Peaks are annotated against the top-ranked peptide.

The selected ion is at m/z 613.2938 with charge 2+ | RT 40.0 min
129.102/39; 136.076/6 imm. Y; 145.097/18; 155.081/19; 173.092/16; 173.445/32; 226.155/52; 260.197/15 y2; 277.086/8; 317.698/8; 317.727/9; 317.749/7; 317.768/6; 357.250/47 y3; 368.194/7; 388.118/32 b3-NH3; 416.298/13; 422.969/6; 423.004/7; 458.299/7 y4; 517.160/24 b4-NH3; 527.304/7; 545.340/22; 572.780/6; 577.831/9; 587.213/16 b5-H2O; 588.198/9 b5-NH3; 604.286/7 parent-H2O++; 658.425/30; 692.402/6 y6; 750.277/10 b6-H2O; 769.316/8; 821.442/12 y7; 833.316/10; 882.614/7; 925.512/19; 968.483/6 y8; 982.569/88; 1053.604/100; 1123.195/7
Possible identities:
#1 QEM(ox)EAYTPKL (0.99)
Formula: C53H84N12O19S
Calculated mass: 1224.5696 Da
Backbone bonds with an ion: 6 of 9
Taxon: Homo sapiens

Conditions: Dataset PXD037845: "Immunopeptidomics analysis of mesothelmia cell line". The sample analysed here came from Homo sapiens. The spectra come from peptides that were not subjected to protease digestion. Instrument | Orbitrap Fusion.